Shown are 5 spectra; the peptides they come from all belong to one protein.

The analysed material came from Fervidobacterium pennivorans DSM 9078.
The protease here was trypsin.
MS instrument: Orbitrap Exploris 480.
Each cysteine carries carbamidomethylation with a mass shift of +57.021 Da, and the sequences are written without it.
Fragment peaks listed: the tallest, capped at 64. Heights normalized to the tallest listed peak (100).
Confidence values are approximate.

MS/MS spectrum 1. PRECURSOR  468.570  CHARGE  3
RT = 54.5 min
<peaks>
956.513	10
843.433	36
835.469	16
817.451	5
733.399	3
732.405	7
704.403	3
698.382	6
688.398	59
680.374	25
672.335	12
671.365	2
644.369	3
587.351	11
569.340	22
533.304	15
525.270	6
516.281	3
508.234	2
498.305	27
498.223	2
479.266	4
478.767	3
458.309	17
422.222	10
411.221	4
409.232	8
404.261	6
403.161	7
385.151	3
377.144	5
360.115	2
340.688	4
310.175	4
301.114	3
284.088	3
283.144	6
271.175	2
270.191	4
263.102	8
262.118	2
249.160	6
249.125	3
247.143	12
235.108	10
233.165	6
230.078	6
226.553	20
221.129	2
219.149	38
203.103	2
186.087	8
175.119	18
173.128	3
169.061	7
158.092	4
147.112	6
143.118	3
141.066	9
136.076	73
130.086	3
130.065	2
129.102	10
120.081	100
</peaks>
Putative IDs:
1. ANDFIYFETKR | 99%
Annotated peaks: imm F = 120.081, imm Y = 136.076, a_2 = 158.092, b_2-NH3 = 169.061, y_1 = 175.119, b_2 = 186.087, internal ND = 230.078, internal DF-CO = 235.108, internal DF = 263.102, b_3-NH3 = 284.088, b_3 = 301.114, y_5^2 = 340.688, internal NDF = 377.144, y_3 = 404.261, y_6^2 = 422.222, y_7^2 = 478.767, y_7^2 M+1 = 479.266, y_4-NH3 = 516.281, y_4 = 533.304, y_5 = 680.374, y_6 = 843.433, y_7 = 956.513

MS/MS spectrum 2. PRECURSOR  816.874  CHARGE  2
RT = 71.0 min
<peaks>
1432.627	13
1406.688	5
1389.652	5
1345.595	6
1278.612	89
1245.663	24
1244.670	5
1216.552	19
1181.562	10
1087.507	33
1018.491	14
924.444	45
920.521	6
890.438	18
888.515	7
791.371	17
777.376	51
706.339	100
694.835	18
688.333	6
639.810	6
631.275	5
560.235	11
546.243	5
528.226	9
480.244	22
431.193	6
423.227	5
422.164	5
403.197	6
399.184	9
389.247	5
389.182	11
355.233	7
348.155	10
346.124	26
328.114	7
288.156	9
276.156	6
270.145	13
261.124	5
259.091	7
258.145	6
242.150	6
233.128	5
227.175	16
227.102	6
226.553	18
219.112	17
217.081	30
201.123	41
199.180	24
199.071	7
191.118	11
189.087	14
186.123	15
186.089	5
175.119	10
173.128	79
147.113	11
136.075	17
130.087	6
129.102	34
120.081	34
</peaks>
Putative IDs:
1. SLSEEYFAPEGFEK | 99%
Annotated peaks: imm F = 120.081, y_1-H2O = 129.102, y_1-NH3 = 130.087, imm Y = 136.075, y_1 = 147.113, a_2 = 173.128, internal SE-CO = 189.087, internal FA-CO = 191.118, internal SE-H2O = 199.071, b_2 = 201.123, internal SE = 217.081, internal FA = 219.112, internal PE = 227.102, y_2-H2O = 258.145, internal EE = 259.091, b_3-H2O = 270.145, y_2 = 276.156, b_3 = 288.156, internal SEE-H2O = 328.114, internal SEE = 346.124, b_4-H2O = 399.184, y_3 = 423.227, internal PEGF = 431.193, y_4 = 480.244, b_5-H2O = 528.226, b_5 = 546.243, internal PEGFE = 560.235, y_6-H2O = 688.333, y_6 = 706.339, y_7 = 777.376, y_8 = 924.444, y_9 = 1087.507, y_10 = 1216.552, y_11 = 1345.595, y_12 = 1432.627

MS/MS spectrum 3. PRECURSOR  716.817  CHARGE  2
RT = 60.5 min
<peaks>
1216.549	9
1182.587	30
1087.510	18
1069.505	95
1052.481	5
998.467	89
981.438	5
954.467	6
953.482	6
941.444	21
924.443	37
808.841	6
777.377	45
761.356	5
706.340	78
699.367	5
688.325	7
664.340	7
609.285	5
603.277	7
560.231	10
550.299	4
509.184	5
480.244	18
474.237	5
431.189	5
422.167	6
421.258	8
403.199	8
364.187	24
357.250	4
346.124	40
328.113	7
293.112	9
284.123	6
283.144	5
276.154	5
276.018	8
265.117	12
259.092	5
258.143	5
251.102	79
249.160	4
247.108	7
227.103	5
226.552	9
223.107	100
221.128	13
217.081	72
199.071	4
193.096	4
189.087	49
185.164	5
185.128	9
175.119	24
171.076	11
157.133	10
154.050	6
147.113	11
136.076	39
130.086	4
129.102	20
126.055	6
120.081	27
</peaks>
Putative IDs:
1. SEEYFAPEGFEK | 99%
Annotated peaks: imm F = 120.081, y_1-H2O = 129.102, y_1-NH3 = 130.086, imm Y = 136.076, y_1 = 147.113, a_2 = 189.087, b_2-H2O = 199.071, b_2 = 217.081, internal PE = 227.103, y_2-H2O = 258.143, internal EE = 259.092, internal EY-CO = 265.117, y_2 = 276.154, internal PEG = 284.123, internal EY = 293.112, b_3-H2O = 328.113, b_3 = 346.124, internal PEGF = 431.189, y_4 = 480.244, b_4 = 509.184, internal PEGFE = 560.231, y_5 = 609.285, y_6-H2O = 688.325, y_6 = 706.340, y_7 = 777.377, y_8 = 924.443, y_9-H2O = 1069.505, y_9 = 1087.510, y_10 = 1216.549

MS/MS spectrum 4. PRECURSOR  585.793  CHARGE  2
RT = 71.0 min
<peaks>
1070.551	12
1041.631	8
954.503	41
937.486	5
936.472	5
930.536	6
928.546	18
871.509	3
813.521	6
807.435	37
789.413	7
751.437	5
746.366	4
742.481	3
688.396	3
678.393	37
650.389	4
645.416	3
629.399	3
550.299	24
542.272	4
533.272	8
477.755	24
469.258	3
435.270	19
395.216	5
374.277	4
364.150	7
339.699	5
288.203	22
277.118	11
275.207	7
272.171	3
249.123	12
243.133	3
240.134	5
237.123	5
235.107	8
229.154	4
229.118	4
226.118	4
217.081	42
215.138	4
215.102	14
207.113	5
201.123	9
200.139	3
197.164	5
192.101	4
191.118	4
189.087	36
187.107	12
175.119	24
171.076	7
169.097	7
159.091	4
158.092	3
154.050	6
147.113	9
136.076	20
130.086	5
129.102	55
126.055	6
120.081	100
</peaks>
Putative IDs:
1. SEFEKDFIR | 99%
Annotated peaks: imm F = 120.081, y_1-NH3 = 158.092, y_1 = 175.119, a_2 = 189.087, b_2 = 217.081, internal EF-CO = 249.123, internal EF = 277.118, y_2 = 288.203, y_5^2 = 339.699, b_3 = 364.150, y_6-H2O^2 = 395.216, y_3 = 435.270, y_7^2 = 477.755, y_4-NH3 = 533.272, y_8^2 = 542.272, y_4 = 550.299, y_5 = 678.393, y_6 = 807.435, y_7 = 954.503

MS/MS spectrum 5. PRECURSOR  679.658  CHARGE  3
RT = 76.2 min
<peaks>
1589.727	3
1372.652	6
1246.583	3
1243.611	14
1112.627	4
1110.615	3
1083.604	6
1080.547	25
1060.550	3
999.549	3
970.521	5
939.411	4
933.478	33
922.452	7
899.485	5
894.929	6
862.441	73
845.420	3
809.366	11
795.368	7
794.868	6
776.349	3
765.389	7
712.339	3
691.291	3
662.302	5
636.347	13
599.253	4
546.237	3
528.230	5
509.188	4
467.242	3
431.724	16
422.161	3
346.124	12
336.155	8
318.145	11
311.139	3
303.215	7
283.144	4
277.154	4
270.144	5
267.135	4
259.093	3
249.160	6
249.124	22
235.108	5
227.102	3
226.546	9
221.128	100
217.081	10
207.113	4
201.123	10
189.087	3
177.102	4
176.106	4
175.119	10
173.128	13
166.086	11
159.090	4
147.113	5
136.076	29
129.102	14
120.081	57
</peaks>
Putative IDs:
1. TFSLSEEYFAPEGFEKR | 99%
Annotated peaks: imm F = 120.081, imm Y = 136.076, internal SL-CO = 173.128, y_1 = 175.119, internal SE-CO = 189.087, internal SL = 201.123, internal FS-CO = 207.113, internal SE = 217.081, a_2 = 221.128, internal PE = 227.102, internal FS = 235.108, b_2 = 249.124, internal EE = 259.093, internal YF-CO = 283.144, y_2 = 303.215, internal YF = 311.139, b_3-H2O = 318.145, b_3 = 336.155, internal SEE = 346.124, y_7^2 = 431.724, y_8^2 = 467.242, internal SEEY = 509.188, y_5 = 636.347, y_6 = 765.389, b_7-H2O = 776.349, y_13^2 = 794.868, y_13^2 M+1 = 795.368, y_7-NH3 = 845.420, y_7 = 862.441, y_15^2 = 894.929, y_8 = 933.478, b_8-H2O = 939.411, y_9 = 1080.547, y_10 = 1243.611, y_11 = 1372.652

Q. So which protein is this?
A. Uncharacterized protein (Ferpe_0003, H9U9H3).

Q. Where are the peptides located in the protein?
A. TFSLSEEYFAPEGFEKR (423-439), SLSEEYFAPEGFEK (425-438), SEEYFAPEGFEK (427-438), ANDFIYFETKR (459-469), SEFEKDFIR (478-486).

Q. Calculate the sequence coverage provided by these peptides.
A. Of the 625 residues in the protein, the peptides cover 37, or 6%.